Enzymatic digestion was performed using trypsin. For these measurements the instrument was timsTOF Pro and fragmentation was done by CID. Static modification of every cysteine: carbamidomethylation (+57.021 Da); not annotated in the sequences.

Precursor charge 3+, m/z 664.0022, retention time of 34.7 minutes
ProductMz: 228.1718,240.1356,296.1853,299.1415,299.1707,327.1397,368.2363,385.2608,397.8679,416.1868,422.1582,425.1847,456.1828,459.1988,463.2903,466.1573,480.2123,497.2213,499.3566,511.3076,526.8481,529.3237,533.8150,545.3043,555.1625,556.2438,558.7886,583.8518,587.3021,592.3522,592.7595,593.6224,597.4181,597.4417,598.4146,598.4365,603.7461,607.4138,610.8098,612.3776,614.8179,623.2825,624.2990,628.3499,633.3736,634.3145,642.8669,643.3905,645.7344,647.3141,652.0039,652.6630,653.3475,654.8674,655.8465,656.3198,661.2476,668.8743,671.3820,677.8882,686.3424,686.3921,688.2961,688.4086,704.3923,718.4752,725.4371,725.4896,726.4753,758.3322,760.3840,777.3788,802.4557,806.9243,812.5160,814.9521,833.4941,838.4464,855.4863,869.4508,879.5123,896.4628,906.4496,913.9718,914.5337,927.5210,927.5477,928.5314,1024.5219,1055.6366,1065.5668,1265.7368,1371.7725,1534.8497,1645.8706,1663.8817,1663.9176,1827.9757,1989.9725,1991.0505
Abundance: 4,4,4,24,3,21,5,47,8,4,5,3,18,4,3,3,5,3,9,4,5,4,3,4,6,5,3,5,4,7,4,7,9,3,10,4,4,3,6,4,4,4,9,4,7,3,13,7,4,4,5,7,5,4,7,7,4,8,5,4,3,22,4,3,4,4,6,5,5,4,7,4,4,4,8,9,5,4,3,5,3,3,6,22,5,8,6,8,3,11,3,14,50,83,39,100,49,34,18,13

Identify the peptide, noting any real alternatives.
YYEYSTQKDSQVIPIR, almost certain, 99%

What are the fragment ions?
299.1415,a2
327.1397,b2
368.2363,y3-NH3
385.2608,y3
456.1828,b3
480.2123,YSTQ internal
592.3522,y10^2+
597.4181,y5
642.8669,y11^2+
677.8882,y12-NH3^2+
686.3921,y12^2+
688.2961,b11-H2O^2+
725.4896,y6
812.5160,y7
913.9718,y15^2+
927.5210,y8
928.5314,y8 M+1
1055.6366,y9
1371.7725,y12
1534.8497,y13
1645.8706,y14-H2O
1663.8817,y14